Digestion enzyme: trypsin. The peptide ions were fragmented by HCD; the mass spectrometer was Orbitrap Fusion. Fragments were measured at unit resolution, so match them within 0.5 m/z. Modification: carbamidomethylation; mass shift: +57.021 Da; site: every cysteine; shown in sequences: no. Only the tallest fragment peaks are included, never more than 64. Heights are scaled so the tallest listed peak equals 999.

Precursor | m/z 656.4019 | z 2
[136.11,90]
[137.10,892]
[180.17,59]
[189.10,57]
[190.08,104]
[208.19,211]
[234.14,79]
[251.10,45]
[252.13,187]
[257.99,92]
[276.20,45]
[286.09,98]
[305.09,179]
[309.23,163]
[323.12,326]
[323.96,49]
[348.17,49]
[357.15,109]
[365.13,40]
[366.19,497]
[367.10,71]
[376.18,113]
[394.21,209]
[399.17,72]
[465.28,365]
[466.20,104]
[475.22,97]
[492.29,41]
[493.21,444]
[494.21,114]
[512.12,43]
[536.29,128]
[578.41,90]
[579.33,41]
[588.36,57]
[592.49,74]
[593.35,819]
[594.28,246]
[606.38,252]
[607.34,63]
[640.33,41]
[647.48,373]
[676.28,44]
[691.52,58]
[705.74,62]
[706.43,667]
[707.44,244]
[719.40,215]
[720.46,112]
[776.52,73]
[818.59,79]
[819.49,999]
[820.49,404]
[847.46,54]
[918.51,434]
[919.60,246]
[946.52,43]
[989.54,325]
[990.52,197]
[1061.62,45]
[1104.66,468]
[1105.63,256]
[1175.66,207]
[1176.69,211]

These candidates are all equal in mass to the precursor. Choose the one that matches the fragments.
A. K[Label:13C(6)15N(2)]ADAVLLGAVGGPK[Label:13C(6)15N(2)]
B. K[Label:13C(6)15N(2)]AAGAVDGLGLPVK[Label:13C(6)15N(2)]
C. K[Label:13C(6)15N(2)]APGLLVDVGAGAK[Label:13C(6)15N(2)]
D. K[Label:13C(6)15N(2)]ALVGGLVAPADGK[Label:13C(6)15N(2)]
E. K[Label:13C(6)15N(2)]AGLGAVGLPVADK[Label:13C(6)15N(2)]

Chosen: A (K[Label:13C(6)15N(2)]ADAVLLGAVGGPK[Label:13C(6)15N(2)]).

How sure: confident
Peak labels:
* 137.10 = y1-H2O
* 180.17 = a2
* 190.08 = b2-H2O
* 208.19 = b2
* 234.14 = y2-H2O
* 252.13 = y2
* 305.09 = b3-H2O
* 309.23 = y3
* 323.12 = b3
* 348.17 = y4-H2O
* 366.19 = y4
* 367.10 = y4+i
* 376.18 = b4-H2O
* 394.21 = b4
* 465.28 = y5
* 466.20 = y5+i
* 475.22 = b5-H2O
* 493.21 = b5
* 494.21 = b5+i
* 536.29 = y6
* 578.41 = a6
* 593.35 = y7
* 594.28 = y7+i
* 606.38 = b6
* 607.34 = b6+i
* 647.48 = precursor-H2O^2
* 691.52 = a7
* 706.43 = y8
* 707.44 = y8+i
* 719.40 = b7
* 720.46 = b7+i
* 776.52 = b8
* 819.49 = y9
* 820.49 = y9+i
* 847.46 = b9
* 918.51 = y10
* 919.60 = y10+i
* 946.52 = b10
* 989.54 = y11
* 990.52 = y11+i
* 1104.66 = y12
* 1105.63 = y12+i
* 1175.66 = y13